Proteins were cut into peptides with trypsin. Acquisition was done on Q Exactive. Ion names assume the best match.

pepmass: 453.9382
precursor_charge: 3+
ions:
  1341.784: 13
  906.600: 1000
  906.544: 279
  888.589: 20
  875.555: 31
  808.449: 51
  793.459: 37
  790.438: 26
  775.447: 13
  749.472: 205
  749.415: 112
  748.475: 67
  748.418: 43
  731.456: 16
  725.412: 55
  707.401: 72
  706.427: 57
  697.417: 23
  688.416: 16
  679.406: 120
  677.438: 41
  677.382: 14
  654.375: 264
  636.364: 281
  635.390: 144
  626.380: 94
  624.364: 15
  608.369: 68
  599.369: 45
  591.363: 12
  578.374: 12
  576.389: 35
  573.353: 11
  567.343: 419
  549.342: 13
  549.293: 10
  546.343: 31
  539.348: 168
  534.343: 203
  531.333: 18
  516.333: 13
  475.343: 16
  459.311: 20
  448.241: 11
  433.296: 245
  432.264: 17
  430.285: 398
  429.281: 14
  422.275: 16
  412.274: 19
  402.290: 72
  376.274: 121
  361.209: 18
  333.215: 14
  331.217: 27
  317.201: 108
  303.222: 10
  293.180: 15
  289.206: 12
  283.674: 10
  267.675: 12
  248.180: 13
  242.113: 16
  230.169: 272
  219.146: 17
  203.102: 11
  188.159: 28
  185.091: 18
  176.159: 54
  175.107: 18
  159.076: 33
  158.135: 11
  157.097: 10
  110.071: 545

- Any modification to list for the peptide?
  Yes, it has a TMT 6/10/11-plex tag on the N-terminus and a TMT 6/10/11-plex tag on K9.

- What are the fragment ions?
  {"immonium H": 110.071, "int(SA)": 159.076, "int(TT-CO)": 175.107, "int(TT-H2O)": 185.091, "int(TT)": 203.102, "tag ion": 230.169, "y3++": 267.675, "a1": 289.206, "b1": 317.201, "y1": 376.274, "a2": 402.290, "b2-H2O": 412.274, "b2": 430.285, "y2": 433.296, "y3-H2O": 516.333, "y3": 534.343, "a3": 539.348, "b3": 567.343, "a4": 626.380, "y4": 635.390, "b4-H2O": 636.364, "b4": 654.375, "y5-H2O": 688.416, "a5": 697.417, "y5": 706.427, "b5-H2O": 707.401, "b5": 725.412, "y6-H2O": 775.447, "y6": 793.459, "b6-H2O": 808.449}

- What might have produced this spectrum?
  [+229.1629]-SLHSATTGK[+229.1629]
Match probability: 0.99

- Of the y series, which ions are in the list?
  y1, y2, y3, y4, y5 and y6.